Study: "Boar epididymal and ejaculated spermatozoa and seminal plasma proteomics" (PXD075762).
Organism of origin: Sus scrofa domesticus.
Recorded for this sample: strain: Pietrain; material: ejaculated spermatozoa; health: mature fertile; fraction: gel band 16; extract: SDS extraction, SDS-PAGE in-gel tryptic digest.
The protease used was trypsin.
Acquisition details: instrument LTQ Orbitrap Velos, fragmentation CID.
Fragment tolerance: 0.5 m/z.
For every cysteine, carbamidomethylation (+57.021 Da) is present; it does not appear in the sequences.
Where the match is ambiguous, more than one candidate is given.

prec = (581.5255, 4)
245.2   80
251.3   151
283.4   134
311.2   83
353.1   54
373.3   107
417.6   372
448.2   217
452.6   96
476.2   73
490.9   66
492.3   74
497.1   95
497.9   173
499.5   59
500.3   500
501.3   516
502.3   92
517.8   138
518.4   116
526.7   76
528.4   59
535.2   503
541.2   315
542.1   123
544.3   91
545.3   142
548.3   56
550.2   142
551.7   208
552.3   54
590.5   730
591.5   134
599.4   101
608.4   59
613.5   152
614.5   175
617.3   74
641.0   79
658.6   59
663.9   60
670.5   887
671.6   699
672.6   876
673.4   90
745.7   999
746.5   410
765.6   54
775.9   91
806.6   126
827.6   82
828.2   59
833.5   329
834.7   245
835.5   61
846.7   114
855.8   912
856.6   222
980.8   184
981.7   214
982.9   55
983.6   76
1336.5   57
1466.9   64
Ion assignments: 500.3 [y5] | 613.5 [y6 +I] | 670.5 [y7 +G] | 833.5 [y8 +Y] | 417.6 [y8²⁺] | 980.8 [y9 +F] | 490.9 [y9²⁺] | 541.2 [b10²⁺] | 672.6 [b12²⁺ +VY] | 745.7 [b13²⁺ +F] | 497.9 [b13³⁺] | 827.6 [b14²⁺ +Y] | 552.3 [b14³⁺] | 855.8 [b15²⁺ +G] | 983.6 [y18-H2O²⁺]
Putative peptide: DSHHPASSFN[Deamidated]VYFYGIPQGAK
Estimated confidence: 0.80
Neutral mass: 2322.073 Da